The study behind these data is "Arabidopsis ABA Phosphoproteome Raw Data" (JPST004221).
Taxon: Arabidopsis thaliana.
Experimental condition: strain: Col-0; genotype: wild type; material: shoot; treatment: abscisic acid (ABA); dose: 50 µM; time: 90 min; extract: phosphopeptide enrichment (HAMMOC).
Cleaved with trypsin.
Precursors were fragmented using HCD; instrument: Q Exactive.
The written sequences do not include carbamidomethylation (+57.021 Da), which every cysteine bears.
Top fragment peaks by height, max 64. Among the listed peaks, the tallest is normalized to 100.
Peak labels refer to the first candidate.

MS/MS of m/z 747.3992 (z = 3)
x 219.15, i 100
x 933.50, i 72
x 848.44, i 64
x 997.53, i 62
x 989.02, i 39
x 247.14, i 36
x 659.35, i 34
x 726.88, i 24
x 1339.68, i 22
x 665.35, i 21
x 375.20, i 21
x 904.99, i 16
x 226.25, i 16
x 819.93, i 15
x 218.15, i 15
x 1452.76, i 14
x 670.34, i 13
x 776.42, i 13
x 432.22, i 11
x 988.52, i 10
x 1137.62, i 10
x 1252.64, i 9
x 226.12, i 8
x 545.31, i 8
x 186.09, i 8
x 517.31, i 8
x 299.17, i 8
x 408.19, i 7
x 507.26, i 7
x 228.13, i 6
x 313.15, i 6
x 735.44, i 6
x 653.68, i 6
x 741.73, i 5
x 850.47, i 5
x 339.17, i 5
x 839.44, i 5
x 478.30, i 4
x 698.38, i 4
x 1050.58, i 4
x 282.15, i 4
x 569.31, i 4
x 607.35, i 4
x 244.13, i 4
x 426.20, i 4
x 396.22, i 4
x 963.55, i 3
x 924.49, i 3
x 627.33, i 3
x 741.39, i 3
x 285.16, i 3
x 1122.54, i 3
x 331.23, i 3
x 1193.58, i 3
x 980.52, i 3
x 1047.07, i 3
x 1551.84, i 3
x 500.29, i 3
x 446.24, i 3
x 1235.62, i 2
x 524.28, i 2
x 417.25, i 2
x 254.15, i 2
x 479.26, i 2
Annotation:
ion	m/z
y2 +AK	218.15
y3 +I	331.23
y4 +F	478.30
y5 +E	607.35
y6 +K	735.44
y7 +D	850.47
y8 +L	963.55
y9 +S	1050.58
y10 +S	1137.62
y10^2	569.31
y11 +D	1252.64
y12 +S	1339.68
y12^2	670.34
y13 +L	1452.76
y13^2	726.88
y14 +V	1551.84
y14^2	776.42
y15^2 +S	819.93
y16^2 +G	848.44
y17^2 +L	904.99
y18^2 +G	933.50
y19^2 +Q	997.53
y19^3	665.35
y20^2 +V	1047.07
y20^3	698.38
b2 +FV	247.14
b3 +Q	375.20
b4 +G	432.22
b5 +L	545.31
y11-17	1235.62
y16-18^2	839.44
y18-18^2	924.49
y19-18^2	988.52
y19-17^2	989.02
a2	219.15
a5	517.31
precursor-18^3	741.39
precursor-17^3	741.73
internal QG	186.09
internal VQ	228.13
internal DK	244.13
internal VQG	285.16
internal QGL	299.17
Assignment: FVQGLGSVLSDSSLDKEFIAK [0.99]
Modified residues: none | Molecular formula: C101H162N24O33 | Error: +1.0 ppm | Explained intensity: 85% | Bonds covered: 19 of 20 | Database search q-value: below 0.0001 | Observed mass: 2239.176 Da